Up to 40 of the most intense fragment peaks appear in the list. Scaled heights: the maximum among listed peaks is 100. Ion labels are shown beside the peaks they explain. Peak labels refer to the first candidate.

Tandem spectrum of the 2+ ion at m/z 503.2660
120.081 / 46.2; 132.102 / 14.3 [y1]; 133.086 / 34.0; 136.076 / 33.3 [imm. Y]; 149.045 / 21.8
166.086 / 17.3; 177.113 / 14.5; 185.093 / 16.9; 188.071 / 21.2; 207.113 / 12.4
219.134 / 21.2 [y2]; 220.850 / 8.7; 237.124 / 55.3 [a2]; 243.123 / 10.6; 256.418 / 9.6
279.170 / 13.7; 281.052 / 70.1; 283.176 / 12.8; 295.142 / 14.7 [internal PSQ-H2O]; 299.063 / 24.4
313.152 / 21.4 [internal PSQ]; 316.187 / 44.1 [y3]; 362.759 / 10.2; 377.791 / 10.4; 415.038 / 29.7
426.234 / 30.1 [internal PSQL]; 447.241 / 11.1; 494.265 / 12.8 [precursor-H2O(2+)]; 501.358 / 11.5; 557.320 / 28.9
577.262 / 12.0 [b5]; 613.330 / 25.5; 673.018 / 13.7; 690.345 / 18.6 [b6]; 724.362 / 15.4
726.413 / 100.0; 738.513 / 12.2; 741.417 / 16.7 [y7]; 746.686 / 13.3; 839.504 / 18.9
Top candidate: TYPSQLPSL
Assignment confidence: tentative
Runners-up: YSPGTALPSL (tentative)
The evidence is split between these peptides.
Observed mass: 1004.517 Da

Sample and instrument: The sample was prepared from Homo sapiens. Recorded for this sample: material: primary tumor tissue (colon); clinical group: colorectal adenocarcinoma; extract: HLA class I peptides (W6/32 immunoprecipitation). The peptides were measured without protease digestion. Recorded on Orbitrap Ascend.